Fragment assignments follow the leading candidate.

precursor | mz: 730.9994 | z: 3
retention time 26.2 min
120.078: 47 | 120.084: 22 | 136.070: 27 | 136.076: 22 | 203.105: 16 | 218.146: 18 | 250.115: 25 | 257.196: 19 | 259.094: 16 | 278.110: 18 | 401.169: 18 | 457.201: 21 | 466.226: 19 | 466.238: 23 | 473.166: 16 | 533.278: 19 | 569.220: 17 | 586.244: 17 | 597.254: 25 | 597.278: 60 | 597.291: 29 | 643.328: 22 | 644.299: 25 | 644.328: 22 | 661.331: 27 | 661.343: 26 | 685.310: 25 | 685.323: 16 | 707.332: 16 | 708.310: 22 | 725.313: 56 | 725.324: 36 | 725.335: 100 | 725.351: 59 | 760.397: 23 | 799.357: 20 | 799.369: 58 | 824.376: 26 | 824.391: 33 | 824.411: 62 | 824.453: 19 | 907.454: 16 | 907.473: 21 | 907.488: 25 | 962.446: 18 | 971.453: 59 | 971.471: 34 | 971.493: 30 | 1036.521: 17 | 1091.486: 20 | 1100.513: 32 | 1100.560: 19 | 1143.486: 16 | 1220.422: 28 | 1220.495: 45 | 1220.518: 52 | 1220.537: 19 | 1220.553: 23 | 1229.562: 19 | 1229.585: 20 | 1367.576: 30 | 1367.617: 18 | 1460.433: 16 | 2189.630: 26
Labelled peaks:
  218.146 y2 +AK
  466.238 y4 +M(+15.99)T
  597.278 y5 +M
  725.335 y6 +Q
  824.391 y7 +V
  971.471 y8 +F
  1100.513 y9 +E
  1229.562 y10 +E
  401.169 b4
  586.244 b6 +GQ
  685.310 b7 +V
  799.357 b8 +N
  962.446 b9 +Y
  1091.486 b10 +E
  1220.518 b11 +E
  1367.576 b12 +F
  533.278 y5-CH4SO
  661.331 y6-CH4SO
  707.332 y6-H2O
  708.310 y6-NH3
  760.397 y7-CH4SO
  907.473 y8-CH4SO
  1036.521 y9-CH4SO
  569.220 b6-NH3
  725.324 prec-NH3^3
  120.078 Imm-F
  136.076 Imm-Y
Assignment: IDGDGQVNYEEFVQMM(+15.99)TAK, very likely
Modified residues: oxidation on M16
Formula: C93H143N23O34S2
Monoisotopic mass: 2189.9609 Da
Precursor mass error: +7.0 ppm
Intensity explained: 44%
Backbone bonds with an ion: 12 of 18
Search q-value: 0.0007
From protein: Calmodulin-1 (CALM1, P0DP23)
Position in protein: 131-149
Organism: Homo sapiens
Measured neutral mass: 2189.976 Da
Residues whose order the peaks leave open: I1-D4, G5-Q6, M16-T17, A18-K19

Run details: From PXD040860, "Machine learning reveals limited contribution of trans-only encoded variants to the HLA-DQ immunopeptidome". The sample comes from Homo sapiens. Recorded for this sample: run type: fraction series; strain: IHW09013; material: HLA-homozygous B lymphoblastoid cells; medium: RPMI with 15% fetal bovine serum and sodium pyruvate; extract: HLA-DQ-bound peptides (SPVL3 antibody affinity eluate); fraction: RP-HPLC fraction 26. No protease digestion was performed before the peptides were measured. The mass spectrometer used for acquisition was TripleTOF 5600.